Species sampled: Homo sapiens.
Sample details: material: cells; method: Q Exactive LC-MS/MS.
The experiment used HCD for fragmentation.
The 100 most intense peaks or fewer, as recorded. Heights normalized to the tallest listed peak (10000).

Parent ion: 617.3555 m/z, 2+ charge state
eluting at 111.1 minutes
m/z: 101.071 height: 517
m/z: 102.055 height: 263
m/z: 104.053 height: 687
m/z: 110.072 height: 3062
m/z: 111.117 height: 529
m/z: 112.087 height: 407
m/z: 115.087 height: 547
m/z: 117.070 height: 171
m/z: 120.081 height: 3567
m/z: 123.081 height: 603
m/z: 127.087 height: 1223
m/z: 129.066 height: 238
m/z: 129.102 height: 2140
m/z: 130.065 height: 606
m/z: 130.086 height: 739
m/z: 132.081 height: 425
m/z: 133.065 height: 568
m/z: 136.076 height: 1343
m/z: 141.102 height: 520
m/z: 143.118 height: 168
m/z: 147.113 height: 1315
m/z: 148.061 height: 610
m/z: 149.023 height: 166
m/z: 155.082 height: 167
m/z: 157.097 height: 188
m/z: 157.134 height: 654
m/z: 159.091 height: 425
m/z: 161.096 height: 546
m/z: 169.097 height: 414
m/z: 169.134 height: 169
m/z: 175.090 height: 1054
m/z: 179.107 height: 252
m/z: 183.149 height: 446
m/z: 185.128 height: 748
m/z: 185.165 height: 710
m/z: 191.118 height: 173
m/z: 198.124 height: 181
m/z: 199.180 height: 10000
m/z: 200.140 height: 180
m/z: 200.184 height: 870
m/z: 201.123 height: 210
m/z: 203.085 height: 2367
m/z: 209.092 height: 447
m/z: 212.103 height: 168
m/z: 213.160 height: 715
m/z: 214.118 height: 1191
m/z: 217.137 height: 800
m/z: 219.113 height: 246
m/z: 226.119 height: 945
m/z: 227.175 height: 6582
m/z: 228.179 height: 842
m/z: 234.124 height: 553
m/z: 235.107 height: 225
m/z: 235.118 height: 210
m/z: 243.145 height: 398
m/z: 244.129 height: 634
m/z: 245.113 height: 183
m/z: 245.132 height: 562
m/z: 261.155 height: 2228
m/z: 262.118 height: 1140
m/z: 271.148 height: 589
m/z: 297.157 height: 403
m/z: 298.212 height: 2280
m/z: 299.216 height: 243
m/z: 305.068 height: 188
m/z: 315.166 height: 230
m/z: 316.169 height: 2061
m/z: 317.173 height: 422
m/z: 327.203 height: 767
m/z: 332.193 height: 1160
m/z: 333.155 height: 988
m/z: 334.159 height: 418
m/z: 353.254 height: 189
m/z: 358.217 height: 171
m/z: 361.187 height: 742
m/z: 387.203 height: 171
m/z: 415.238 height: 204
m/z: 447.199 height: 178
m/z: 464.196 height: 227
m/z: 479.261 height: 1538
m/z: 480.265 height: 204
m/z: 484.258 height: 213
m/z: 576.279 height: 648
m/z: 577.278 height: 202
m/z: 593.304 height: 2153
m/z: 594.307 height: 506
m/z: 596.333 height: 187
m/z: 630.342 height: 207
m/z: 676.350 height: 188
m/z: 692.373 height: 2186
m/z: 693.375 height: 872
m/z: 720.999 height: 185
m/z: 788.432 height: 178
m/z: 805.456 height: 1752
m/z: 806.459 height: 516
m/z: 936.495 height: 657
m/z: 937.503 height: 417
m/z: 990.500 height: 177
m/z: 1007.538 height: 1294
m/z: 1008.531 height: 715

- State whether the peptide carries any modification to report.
  No, none.

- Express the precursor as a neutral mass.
  Applying (m/z − 1.00728) × 2 yields 1232.696 Da.

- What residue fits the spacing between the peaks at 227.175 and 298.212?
  The peaks are 71.037 apart, matching alanine (A) with residue mass 71.037.

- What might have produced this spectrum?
  1. LLAMLVNFANK: 0.99

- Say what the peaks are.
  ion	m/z
a2	199.18
b2	227.18
imm. F	120.08
int. AM	203.09
b3	298.21
y2	261.16
y6	692.37
y5	593.30
y1-H2O	129.10
int. LAM	316.17
y7	805.46
y4	479.26
y1	147.11
y9	1007.54
int. VN	214.12
y3	332.19
int. NF	262.12
int. AM-CO	175.09
int. NFA	333.16
y6 M+1	693.38
a2 M+1	200.18
b2 M+1	228.18
int. ML-CO	217.14
int. LVN	327.20
int. LA	185.13
int. VNF	361.19
y1-NH3	130.09
int. LV	213.16
int. LV-CO	185.17
imm. M	104.05
y8	936.50
int. LA-CO	157.13
y5-NH3	576.28
y2-NH3	244.13
int. ML	245.13
int. NF-CO	234.12
y7 M+1	806.46
y5 M+1	594.31
int. LAM M+1	317.17
int. NFA M+1	334.16
y8 M+1	937.50
y5++	297.16
y2-H2O	243.15
int. FA	219.11
b3 M+1	299.22
y3-NH3	315.17
y4 M+1	480.27
int. AMLV	415.24
y5-NH3 M+1	577.28
int. NFAN	447.20
y7-NH3	788.43
y9-NH3	990.50
int. FA-CO	191.12

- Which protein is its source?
  Ankyrin repeat domain-containing protein SOWAHC (SOWAHC, Q53LP3), residues 317 to 327.